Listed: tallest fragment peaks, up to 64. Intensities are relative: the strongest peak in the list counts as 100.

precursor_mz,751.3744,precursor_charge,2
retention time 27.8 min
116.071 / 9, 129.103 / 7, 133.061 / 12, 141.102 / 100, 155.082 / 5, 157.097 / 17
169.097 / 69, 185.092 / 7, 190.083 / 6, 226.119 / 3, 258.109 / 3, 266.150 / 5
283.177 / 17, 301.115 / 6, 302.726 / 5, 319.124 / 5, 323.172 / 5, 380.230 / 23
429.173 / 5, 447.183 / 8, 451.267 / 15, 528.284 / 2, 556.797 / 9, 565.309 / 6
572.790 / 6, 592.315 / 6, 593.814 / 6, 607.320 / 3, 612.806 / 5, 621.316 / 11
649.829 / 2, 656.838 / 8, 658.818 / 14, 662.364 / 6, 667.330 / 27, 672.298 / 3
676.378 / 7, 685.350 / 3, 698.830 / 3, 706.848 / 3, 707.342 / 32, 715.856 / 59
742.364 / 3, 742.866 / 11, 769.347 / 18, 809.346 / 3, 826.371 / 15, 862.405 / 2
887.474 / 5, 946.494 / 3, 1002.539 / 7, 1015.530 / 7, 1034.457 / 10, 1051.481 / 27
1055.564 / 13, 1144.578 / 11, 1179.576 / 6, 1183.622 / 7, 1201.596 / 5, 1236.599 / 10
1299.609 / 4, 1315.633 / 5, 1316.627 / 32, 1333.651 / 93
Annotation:
a2: 141.102
y13: 1333.651
b2: 169.097
y14^2+: 715.856
y14-NH3^2+: 707.342
y13-NH3: 1316.627
y10: 1051.481
y13^2+: 667.330
int(PPGK): 380.230
y7: 769.347
int(PGK): 283.177
y8: 826.371
b5: 451.267
y13-NH3^2+: 658.818
b11: 1055.564
y1: 133.061
parent-NH3^2+: 742.866
y10-NH3: 1034.457
y12: 1236.599
y4: 447.183
b13^2+: 656.838
b7: 676.378
b12: 1183.622
y3-H2O: 301.115
b12^2+: 592.315
int(PGKPQG): 565.309
y11: 1179.576
y2: 190.083
b3: 266.150
b4: 323.172
y4-H2O: 429.173
y3: 319.124
int(PG): 155.082
y13-H2O: 1315.633
parent-H2O^2+: 742.364
y8-NH3: 809.346
int(PQ): 226.119
y6: 672.298
int(QE): 258.109
y14-H2O^2+: 706.848
b14^2+: 685.350
b11^2+: 528.284
Ranking:
1. APPGKPQGPPQQEGN - 99%
Molecular formula: C64H100N20O22; Theoretical neutral mass: 1500.7321 Da; Explained intensity: 83%; Measured neutral mass: 1500.734 Da

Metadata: Sampled organism(s): Homo sapiens. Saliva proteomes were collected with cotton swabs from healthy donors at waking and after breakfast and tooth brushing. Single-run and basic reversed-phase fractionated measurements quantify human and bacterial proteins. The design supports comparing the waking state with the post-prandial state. Experimental condition: material: saliva; clinical group: healthy; fraction: 8. Fragmentation used: HCD.